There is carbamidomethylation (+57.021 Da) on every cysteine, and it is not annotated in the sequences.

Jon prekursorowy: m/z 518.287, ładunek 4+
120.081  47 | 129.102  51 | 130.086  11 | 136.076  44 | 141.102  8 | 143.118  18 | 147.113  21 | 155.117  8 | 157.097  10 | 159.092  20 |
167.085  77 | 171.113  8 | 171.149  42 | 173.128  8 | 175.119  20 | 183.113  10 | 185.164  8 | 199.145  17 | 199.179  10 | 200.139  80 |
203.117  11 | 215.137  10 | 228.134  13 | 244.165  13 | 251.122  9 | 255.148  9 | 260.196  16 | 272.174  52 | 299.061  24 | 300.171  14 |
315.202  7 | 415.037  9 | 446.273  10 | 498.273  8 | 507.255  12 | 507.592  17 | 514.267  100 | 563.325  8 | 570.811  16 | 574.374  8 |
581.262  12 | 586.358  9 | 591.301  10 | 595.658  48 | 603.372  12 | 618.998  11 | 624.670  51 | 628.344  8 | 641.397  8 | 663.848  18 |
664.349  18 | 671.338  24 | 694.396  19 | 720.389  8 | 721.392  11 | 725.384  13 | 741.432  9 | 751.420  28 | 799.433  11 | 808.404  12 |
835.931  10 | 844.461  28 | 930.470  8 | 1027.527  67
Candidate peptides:
  VVSPWNSEDAKGLIKSAIR, confident, 99%
Modifications: none; Elemental formula: C92H152N26O28; Calculated mass: 2069.1269 Da; Explained intensity: 22%; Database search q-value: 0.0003; Source protein: Pyruvate dehydrogenase E1 component subunit beta, mitochondrial (PDHB, P11177); Location: 174-192; Taxon: Homo sapiens; Precursor neutral mass: 2069.119 Da
Fragment annotation:
- 159.092: imm W
- 171.149: a2
- 175.119: y1
- 199.145: b2
- 446.273: y4
- 574.374: y5
- 586.358: y11²⁺
- 595.658: y16³⁺
- 624.670: y17³⁺
- 694.396: y13²⁺
- 751.420: y14²⁺
- 844.461: y15²⁺
Likely also present: NIWIPMKPYYTK (3+, m/z 518.61): y1 147.113, b2 228.134, y5 671.338, y6 799.433, y7 930.470, y8 1027.527

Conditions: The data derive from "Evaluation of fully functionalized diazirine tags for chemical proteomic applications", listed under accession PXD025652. The sample originates from Homo sapiens. Digestion protease: trypsin. Data were collected with HCD fragmentation on Orbitrap Fusion Lumos.